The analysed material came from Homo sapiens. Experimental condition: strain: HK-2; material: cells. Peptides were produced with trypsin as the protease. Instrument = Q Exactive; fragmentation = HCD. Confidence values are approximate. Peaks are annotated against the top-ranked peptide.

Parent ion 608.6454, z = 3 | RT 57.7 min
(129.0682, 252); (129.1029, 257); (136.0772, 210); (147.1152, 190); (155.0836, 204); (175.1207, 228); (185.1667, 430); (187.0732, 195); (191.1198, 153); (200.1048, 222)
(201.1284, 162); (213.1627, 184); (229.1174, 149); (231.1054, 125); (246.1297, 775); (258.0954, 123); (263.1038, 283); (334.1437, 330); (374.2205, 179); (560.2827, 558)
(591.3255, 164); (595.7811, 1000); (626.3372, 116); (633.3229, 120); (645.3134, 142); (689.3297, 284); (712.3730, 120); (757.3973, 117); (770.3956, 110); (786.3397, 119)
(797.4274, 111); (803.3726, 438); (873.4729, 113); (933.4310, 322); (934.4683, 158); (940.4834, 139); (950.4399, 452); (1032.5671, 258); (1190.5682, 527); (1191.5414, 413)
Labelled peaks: 175.1207 (y1), 185.1667 (a2), 213.1627 (b2), 374.2205 (y3), 560.2827 (y5), 689.3297 (y6), 757.3973 (b8-H2O), 786.3397 (y7-NH3), 803.3726 (y7), 933.4310 (y8-NH3), 950.4399 (y8)
Match: LVSTVGSMVFNEGEAQR - 0.90
Molecular formula: C77H126N22O27S; Theoretical neutral mass: 1822.8883 Da; Error: +14.3 ppm; Intensity explained: 32%; Bonds covered: 7 of 16; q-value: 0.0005; Species: Homo sapiens